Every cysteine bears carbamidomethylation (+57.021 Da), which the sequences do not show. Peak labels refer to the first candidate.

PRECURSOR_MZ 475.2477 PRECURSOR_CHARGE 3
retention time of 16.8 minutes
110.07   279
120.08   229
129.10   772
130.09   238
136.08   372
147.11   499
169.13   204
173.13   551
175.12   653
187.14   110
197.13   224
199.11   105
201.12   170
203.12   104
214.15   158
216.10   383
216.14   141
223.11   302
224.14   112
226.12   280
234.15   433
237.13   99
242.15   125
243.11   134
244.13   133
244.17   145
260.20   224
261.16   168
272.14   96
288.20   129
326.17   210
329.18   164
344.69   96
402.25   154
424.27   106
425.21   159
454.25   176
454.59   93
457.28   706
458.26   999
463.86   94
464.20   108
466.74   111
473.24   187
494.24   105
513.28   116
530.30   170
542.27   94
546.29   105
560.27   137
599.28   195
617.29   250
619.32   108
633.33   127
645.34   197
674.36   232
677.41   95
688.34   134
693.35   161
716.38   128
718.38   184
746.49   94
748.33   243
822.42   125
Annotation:
| m/z | ion |
|---|---|
| 175.12 | y1 +R |
| 288.20 | y2 +L |
| 402.25 | y3 +N |
| 530.30 | y4 +Q |
| 645.34 | y5 +D |
| 716.38 | y6 +A |
| 494.24 | b5 |
| 513.28 | y4-NH3 |
| 129.10 | a2 |
| 110.07 | immonium H |
Top hit: VGAHELTADQNLR
Conf.: secure
PTMs: none; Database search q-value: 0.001; Residues the ladder does not order: V1-E5, L6-T7

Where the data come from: The sample originates from Bos taurus. Conditions of this sample: strain: Holstein; material: rumen epithelium. Protease for the digest: trypsin. MS instrument: Q Exactive HF | fragmentation: HCD.